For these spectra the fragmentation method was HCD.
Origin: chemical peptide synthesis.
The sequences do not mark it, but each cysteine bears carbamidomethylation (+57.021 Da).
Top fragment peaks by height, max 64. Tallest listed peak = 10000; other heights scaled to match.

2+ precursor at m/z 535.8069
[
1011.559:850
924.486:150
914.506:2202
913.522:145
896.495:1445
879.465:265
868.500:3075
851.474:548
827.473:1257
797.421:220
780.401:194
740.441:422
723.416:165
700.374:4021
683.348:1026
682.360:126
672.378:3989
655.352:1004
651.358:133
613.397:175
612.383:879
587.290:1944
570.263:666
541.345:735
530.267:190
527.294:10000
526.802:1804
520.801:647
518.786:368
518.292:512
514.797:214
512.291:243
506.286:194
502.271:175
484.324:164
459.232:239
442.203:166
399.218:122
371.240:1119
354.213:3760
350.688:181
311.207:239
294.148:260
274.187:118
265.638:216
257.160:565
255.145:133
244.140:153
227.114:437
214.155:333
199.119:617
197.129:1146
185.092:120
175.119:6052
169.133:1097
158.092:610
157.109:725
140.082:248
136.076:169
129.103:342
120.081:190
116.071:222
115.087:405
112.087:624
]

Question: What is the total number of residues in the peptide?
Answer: Peptide length = 10 residues.

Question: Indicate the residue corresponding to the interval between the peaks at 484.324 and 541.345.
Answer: With a residue mass of 57.021, glycine (G) matches the gap of 57.021.

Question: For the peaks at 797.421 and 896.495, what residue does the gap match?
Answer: The difference is 99.074, which corresponds to valine (V), residue mass 99.068.

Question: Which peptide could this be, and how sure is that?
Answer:
1. RSSQAGIPVR [very strong]

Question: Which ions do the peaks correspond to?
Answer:
175.119 y1
274.187 y2
371.240 y3
484.324 y4
541.345 y5
612.383 y6
740.441 y7
827.473 y8
914.506 y9
244.140 b2
459.232 b4
530.267 b5
265.638 b5^2
587.290 b6
294.148 b6^2
700.374 b7
350.688 b7^2
797.421 b8
399.218 b8^2
896.495 b9
157.109 y1-H2O
158.092 y1-NH3
257.160 y2-NH3
354.213 y3-NH3
723.416 y7-NH3
227.114 b2-NH3
442.203 b4-NH3
570.263 b6-NH3
682.360 b7-H2O
683.348 b7-NH3
780.401 b8-NH3
879.465 b9-NH3
502.271 a5
672.378 a7
868.500 a9
526.802 parent-H2O^2
527.294 parent-NH3^2
169.133 int. PV-CO
197.129 int. PV
112.087 immonium R-NH3

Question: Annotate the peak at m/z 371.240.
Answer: m/z 371.240 is identified as y3, representing the last 3 residues (PVR), charge 1+.